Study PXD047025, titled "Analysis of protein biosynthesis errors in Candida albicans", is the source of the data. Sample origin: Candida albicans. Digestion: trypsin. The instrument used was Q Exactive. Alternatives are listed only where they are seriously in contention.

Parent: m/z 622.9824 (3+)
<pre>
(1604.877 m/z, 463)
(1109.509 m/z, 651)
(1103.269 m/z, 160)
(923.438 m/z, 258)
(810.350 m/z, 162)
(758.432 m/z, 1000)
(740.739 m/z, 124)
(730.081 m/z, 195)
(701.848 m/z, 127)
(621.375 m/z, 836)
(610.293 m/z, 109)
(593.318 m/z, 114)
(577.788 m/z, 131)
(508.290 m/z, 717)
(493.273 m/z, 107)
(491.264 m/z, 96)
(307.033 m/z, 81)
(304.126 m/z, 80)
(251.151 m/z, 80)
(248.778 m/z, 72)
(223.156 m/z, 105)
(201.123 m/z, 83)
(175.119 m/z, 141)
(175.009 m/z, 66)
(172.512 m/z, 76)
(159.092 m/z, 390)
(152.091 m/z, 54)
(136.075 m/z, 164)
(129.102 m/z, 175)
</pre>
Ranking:
1. M(ox)DLRDYLWHIYGLR: 99%
Modified residues: oxidation on M1 | Monoisotopic mass: 1865.9247 Da | Intensity explained: 74%
Annotation:
y1 175.119
y4 508.290
y5 621.375
y6 758.432
y12 1604.877
b6 810.350
b7 923.438
b8 1109.509
y4-NH3 491.264
HI-CO internal 223.156
HI internal 251.151
immonium Y 136.075
immonium W 159.092